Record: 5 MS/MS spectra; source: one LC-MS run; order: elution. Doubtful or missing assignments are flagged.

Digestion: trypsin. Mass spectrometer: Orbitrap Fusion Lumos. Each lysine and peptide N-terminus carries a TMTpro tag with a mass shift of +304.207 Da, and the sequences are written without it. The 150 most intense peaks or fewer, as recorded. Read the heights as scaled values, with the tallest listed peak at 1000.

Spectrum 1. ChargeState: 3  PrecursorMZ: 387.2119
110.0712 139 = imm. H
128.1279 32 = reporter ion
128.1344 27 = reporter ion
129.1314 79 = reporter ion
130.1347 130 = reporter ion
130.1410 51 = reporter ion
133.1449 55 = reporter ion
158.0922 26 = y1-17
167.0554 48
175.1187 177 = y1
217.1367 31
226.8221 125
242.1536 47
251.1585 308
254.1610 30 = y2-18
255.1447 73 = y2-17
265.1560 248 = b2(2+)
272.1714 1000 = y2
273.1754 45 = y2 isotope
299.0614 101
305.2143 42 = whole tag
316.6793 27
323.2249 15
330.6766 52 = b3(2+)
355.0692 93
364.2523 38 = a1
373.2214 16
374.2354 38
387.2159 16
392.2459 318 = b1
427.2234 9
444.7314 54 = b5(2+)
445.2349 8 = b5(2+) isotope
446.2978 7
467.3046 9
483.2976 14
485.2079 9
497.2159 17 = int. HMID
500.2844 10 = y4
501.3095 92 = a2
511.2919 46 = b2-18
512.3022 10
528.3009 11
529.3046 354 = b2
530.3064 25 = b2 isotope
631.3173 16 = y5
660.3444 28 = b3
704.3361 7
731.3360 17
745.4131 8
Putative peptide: SHMIDPR 80% or SHMLDPR 15%

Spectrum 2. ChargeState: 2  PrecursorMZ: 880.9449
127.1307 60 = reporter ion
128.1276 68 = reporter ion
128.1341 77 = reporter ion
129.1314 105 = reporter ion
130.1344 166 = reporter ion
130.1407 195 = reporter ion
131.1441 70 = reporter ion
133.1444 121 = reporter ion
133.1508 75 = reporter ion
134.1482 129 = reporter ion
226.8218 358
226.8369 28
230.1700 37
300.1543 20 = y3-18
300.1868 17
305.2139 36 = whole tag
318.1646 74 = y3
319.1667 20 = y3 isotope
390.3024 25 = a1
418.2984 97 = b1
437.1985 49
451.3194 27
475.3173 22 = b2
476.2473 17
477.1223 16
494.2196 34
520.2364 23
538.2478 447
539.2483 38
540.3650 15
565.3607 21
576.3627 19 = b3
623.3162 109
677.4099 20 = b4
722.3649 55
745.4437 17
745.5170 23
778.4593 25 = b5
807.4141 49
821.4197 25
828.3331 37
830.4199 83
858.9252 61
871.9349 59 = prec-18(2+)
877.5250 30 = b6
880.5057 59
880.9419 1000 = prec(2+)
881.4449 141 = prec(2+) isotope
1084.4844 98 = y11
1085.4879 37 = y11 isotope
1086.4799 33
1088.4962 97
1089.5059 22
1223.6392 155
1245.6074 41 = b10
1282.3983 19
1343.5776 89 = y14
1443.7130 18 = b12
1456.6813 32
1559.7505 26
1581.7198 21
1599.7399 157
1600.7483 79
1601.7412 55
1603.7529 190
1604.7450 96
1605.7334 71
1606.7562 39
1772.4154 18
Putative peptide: LGTTTVGSSDPTPTT, carrying a sodium ion in place of a proton (+21.982 Da) at an undetermined site 90%

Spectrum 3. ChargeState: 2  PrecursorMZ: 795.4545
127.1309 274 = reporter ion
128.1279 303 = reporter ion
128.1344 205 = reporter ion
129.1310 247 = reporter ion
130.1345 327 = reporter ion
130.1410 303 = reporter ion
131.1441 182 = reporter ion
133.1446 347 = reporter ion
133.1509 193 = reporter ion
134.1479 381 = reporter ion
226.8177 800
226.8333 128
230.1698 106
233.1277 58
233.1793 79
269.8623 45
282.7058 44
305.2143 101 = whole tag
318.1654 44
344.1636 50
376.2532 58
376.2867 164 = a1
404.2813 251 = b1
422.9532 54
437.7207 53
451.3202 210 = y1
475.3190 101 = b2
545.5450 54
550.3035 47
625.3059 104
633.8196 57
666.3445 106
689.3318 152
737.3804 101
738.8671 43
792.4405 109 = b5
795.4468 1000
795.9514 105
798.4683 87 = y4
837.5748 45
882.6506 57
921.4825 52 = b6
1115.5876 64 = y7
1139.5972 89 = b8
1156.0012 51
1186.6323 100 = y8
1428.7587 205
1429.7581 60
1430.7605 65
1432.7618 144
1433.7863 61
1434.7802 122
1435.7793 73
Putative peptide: VATTN(deam)EAFK 98%
Precursor mass error: -0.8 ppm

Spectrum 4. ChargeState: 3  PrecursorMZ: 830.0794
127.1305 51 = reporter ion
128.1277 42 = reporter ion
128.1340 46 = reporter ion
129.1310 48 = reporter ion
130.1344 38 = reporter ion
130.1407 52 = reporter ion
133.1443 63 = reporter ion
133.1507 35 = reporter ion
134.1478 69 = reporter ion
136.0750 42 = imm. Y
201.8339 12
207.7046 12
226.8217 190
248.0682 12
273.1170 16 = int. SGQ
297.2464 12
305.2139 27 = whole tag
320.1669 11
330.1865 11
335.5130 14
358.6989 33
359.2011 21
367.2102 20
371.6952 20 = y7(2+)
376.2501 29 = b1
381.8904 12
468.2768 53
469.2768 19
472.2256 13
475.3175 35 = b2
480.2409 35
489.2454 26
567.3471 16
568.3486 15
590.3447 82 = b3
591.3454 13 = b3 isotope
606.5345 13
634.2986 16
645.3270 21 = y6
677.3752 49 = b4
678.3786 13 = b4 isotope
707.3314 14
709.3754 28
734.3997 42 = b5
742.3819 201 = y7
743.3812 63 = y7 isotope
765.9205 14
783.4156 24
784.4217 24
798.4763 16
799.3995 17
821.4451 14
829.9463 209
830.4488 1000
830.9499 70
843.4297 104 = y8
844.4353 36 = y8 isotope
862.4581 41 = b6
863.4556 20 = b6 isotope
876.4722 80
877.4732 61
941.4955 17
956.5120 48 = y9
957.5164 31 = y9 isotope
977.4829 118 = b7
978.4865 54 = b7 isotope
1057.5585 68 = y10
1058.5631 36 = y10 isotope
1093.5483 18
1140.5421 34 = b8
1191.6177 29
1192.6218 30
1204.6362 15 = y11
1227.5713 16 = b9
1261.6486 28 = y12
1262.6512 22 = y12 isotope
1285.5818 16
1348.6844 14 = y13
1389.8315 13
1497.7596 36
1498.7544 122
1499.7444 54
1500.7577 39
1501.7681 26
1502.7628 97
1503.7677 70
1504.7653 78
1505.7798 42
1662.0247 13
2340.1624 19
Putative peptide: AVDSGQDYSGFTLTPSAQSPR 99%
Precursor mass error: -1.6 ppm

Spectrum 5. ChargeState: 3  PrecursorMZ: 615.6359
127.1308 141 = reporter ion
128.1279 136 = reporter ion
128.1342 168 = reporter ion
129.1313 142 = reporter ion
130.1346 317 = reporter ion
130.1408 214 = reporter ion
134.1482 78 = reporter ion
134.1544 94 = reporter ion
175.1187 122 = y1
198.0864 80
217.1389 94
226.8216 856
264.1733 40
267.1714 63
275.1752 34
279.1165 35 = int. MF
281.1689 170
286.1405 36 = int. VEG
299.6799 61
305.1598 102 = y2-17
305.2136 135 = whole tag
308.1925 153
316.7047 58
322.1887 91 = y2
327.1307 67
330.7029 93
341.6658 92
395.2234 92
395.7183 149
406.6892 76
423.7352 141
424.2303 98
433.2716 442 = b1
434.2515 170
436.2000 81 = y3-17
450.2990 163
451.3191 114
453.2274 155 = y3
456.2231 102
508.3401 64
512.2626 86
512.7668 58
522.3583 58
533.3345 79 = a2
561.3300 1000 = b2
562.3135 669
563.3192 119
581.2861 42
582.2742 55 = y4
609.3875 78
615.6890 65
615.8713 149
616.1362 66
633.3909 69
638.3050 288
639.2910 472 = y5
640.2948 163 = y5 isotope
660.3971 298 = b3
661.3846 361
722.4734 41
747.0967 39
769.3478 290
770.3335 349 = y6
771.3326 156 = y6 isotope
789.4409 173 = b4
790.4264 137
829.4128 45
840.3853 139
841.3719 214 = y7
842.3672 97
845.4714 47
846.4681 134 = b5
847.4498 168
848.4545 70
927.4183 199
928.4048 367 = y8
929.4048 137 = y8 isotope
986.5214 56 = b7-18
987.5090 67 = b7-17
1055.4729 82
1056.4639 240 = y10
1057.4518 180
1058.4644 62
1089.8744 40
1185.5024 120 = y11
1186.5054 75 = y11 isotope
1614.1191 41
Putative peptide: QQVEGASAMGQ(deam)MFR 95%
Precursor mass error: -1.2 ppm